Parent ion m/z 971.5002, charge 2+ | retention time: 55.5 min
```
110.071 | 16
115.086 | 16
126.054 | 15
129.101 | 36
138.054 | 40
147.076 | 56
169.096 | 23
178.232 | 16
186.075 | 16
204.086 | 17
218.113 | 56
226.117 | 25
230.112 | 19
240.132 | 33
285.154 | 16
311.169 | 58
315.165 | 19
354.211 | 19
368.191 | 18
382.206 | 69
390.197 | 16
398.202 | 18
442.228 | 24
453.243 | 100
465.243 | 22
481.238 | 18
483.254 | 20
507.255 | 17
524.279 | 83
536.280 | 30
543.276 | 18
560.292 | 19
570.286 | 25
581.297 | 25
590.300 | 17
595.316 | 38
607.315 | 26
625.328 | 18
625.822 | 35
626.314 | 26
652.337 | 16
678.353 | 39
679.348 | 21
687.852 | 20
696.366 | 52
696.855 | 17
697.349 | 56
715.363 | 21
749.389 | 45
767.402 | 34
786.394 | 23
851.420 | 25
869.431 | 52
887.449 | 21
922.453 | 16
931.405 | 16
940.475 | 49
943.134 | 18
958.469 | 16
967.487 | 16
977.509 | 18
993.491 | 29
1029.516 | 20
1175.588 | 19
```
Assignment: AAAPAAAATAPTTAATTAATAAQ
Assignment confidence: 0.99
Formula: C81H136N24O31
Intensity explained: 45%
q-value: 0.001
Species: Homo sapiens
Observed mass: 1940.986 Da
Stretches of unproven order: A1-P4, P11-A19, T20-A21
Explained peaks: 115.09 is a2, 147.08 is y1, 218.11 is y2, 240.13 is int. AAP, 285.15 is int. AAAA, 311.17 is b4, 315.17 is int. AAAT, 354.21 is a5, 382.21 is b5, 390.20 is y4, 442.23 is int. PTTAA, 453.24 is b6, 483.25 is int. PAAAAT, 524.28 is b7, 543.28 is int. PTTAAT, 595.32 is b8, 678.35 is b9-H2O, 696.37 is b9, 749.39 is b10-H2O, 767.40 is b10, 1175.59 is y13

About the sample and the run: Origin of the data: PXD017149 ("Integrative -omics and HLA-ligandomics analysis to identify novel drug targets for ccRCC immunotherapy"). Species sampled: Homo sapiens. No protease digestion was performed before the peptides were measured. The fragmentation method was HCD, and the measurements were made on LTQ Orbitrap.